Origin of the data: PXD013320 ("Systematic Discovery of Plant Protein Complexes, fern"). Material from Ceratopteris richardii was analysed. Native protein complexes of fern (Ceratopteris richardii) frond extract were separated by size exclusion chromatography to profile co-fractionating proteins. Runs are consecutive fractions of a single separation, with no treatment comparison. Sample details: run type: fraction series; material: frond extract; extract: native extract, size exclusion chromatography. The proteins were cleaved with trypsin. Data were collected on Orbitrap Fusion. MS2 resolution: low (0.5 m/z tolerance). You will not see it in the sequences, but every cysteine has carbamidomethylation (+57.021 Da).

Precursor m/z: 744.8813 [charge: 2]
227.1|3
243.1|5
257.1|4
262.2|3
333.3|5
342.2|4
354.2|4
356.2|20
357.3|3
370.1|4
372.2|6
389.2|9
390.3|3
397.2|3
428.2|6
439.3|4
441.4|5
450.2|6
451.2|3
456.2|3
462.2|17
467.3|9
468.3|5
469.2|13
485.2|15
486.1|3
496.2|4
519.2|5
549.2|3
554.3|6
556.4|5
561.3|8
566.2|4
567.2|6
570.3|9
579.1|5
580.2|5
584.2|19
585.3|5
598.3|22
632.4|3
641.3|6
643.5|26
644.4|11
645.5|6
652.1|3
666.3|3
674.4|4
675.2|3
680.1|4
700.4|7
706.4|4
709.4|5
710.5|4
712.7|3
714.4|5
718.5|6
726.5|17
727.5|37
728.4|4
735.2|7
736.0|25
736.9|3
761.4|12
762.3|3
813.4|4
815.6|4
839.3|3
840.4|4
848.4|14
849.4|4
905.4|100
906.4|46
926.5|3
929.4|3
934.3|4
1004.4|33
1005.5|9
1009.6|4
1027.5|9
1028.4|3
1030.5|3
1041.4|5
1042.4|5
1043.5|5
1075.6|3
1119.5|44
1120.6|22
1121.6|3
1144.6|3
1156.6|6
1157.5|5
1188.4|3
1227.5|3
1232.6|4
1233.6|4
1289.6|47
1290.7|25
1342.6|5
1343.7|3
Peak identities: y2+ at 262.2, y3+ at 333.3, y4+ at 462.2, y5+ at 561.3, y6+ at 674.4, y7+ at 761.4, y8+ at 848.4, y9+ at 905.4, y10+ at 1004.4, y11+ at 1119.5, y12+ at 1232.6, y13+ at 1289.6, b3+ at 257.1, b4+ at 370.1, b5+ at 485.2, b6+ at 584.2, b7+ at 641.3, b11+ at 1027.5, b12+ at 1156.6, b13+ at 1227.5, b14+ at 1342.6, b5-H2O+ at 467.3, b6-H2O+ at 566.2, b6-NH3+ at 567.2, b11-H2O+ at 1009.6, a4+ at 342.2, parent-H2O++ at 736.0, b5+ M+1 at 486.1, b6+ M+1 at 585.3, y7+ M+1 at 762.3, y8+ M+1 at 849.4, y9+ M+1 at 906.4, y10+ M+1 at 1005.5, b11+ M+1 at 1028.4, y11+ M+1 at 1120.6, b12+ M+1 at 1157.5, y13+ M+1 at 1290.7, b14+ M+1 at 1343.7
Leading candidate: AQGLDVGSSLVEADK - confident, 99%
Modifications: none
Theoretical neutral mass: 1487.7468 Da
Mass error: +0.9 ppm
Bonds covered: 13 of 14
Source protein: Phosphoglycerate kinase (KP509_10G078900, A0A8T2TYZ2)
Species: Ceratopteris richardii
Measured neutral mass: 1487.748 Da
Order not fixed by the main ion series: A1-Q2